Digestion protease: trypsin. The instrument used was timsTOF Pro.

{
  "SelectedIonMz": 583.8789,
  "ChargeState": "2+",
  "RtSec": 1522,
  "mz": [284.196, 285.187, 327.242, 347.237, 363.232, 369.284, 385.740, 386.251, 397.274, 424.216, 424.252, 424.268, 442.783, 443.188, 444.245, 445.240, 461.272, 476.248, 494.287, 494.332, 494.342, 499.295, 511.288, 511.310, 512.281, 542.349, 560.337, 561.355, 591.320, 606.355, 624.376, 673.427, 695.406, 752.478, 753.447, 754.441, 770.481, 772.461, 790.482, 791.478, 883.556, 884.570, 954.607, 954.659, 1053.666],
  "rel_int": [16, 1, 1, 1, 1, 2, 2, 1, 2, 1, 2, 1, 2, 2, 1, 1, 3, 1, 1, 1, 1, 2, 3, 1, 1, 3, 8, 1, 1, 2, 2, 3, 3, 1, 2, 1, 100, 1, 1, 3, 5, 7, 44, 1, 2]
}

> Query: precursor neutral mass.
Evaluating 2 × (m/z − 1.00728) gives 1165.743 Da.

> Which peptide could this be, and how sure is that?
* IVALPIVNSLK (prob. 0.99)

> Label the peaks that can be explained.
y4 (461.272), y5 (560.337), y6 (673.427), y7 (770.481), y7²⁺ (385.740), y8 (883.556), y9 (954.607), y10 (1053.666), b3 (284.196), b4 (397.274), b5 (494.332), y4-NH3 (444.245), y7-H2O (752.478), y7-NH3 (753.447), a4 (369.284), internal PIVN (424.252), internal PIVNS (511.288)

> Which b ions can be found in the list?
b3, b4 and b5.

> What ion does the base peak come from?
The peak at m/z 770.481 is assigned to y7, which represents the last 7 residues (PIVNSLK), charge 1+.